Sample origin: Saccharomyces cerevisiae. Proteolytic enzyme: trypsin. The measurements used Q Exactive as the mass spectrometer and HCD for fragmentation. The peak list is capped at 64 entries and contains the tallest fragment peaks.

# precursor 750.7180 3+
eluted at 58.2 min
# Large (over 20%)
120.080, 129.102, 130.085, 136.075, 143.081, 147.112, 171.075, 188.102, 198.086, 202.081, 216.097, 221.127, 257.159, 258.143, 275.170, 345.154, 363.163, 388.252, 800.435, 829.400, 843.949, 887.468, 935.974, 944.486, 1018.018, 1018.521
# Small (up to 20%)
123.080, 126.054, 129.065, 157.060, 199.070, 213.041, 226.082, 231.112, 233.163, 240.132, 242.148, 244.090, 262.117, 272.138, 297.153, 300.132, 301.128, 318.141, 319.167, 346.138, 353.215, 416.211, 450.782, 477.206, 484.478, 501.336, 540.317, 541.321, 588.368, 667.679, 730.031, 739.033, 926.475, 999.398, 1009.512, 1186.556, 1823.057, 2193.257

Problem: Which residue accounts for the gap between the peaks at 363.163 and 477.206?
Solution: The spacing of 114.043 matches asparagine (N), whose residue mass is 114.043.

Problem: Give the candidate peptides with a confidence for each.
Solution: NTFNSSSSENERPVLSILQK
Match confidence: 0.99

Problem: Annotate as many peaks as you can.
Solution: immonium F at 120.08, y1-18 at 129.10, y1-17 at 130.09, y1 at 147.11, a2 at 188.10, b2-18 at 198.09, b2-17 at 199.07, internal NS at 202.08, b2 at 216.10, internal EN-18 at 226.08, internal LQ at 242.15, internal EN at 244.09, y2-18 at 257.16, y2-17 at 258.14, internal FN at 262.12, y2 at 275.17, b3-18 at 345.15, b3-17 at 346.14, b3 at 363.16, y3 at 388.25, b4 at 477.21, y4 at 501.34, y5 at 588.37, y14^2 at 800.44, y15^2 at 843.95, y16^2 at 887.47, y17-17^2 at 935.97, y17^2 at 944.49, y18-17^2 at 1009.51, y18^2 at 1018.02

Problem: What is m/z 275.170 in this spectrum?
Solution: m/z 275.170: y2, the last 2 residues (QK), charge 1+.

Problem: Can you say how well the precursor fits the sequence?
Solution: Theoretical m/z = 750.7169, thus error = +1.5 ppm.